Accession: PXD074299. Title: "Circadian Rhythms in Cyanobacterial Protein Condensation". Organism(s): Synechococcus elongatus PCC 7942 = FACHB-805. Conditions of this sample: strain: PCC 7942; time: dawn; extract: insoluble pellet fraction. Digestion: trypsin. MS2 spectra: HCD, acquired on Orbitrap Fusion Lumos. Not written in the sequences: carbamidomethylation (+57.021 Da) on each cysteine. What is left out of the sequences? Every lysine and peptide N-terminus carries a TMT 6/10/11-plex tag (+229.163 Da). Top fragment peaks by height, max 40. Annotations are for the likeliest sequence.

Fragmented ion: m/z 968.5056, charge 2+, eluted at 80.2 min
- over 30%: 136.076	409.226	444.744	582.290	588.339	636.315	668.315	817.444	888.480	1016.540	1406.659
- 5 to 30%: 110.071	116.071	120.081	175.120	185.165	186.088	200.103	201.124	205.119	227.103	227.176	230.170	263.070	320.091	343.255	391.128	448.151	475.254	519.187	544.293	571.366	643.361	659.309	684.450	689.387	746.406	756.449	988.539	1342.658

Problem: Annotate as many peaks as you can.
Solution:
200.103: int(GAA)
205.119: y_2+
230.170: intact tag
320.091: int(M(ox)DG)
391.128: int(QM(ox)D)
448.151: int(QM(ox)DG)
475.254: b_2+
588.339: b_3+
689.387: b_4+
746.406: b_5+
817.444: b_6+
888.480: b_7+
988.539: a_8+
1016.540: b_8+
1342.658: b_12-CH4SO+
1406.659: b_12+

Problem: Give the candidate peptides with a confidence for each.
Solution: NMITGAAQM(ox)DGAILVVS [confident]

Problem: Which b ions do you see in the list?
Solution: b2, b3, b4, b5, b6, b7, b8 and b12.

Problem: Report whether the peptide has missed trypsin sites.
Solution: There are none.

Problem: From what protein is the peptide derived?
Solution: Elongation factor Tu (tuf, P33171), residues 91 to 107.

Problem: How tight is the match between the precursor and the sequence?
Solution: The calculated value is m/z 968.5077, and the resulting error is -2.2 ppm.